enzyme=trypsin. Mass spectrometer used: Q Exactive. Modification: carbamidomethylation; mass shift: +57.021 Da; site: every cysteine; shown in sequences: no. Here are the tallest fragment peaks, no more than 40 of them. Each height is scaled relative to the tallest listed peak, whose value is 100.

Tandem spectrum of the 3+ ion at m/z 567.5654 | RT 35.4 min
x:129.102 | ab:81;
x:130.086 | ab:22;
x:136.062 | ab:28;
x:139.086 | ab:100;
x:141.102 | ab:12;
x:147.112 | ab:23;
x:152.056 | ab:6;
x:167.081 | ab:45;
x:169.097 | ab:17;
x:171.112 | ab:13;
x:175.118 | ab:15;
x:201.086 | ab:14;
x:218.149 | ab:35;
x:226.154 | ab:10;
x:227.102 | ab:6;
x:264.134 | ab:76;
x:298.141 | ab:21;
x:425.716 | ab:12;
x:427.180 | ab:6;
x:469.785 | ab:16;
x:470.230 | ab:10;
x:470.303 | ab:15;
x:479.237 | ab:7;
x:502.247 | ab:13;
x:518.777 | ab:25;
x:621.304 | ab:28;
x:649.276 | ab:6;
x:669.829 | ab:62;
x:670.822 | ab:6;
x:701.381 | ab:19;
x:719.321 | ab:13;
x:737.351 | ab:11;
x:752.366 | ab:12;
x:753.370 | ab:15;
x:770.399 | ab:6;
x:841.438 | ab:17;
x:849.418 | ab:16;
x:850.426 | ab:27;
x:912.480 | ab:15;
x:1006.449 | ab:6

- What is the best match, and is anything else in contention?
  S[+79.9663]PPAEEAAS[+79.9663]PEKEAK
Est. probability: 0.99

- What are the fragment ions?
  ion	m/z
y1-18	129.102
y1-17	130.086
y1	147.112
b2-98	167.081
y2	218.149
b3-98	264.134
int PAE	298.141
int PAEE	427.180
y12-98^2	621.304
y13-98^2	669.829
y6	701.381
y7-98	770.399
y8-98	841.438
y9-98	912.480

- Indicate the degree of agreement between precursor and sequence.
  Computed m/z 567.5654, giving 0.0 ppm error.

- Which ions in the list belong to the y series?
  y1, y2 and y6.

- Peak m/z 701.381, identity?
  It is y6 at m/z 701.381: the last 6 residues (PEKEAK), charge 1+.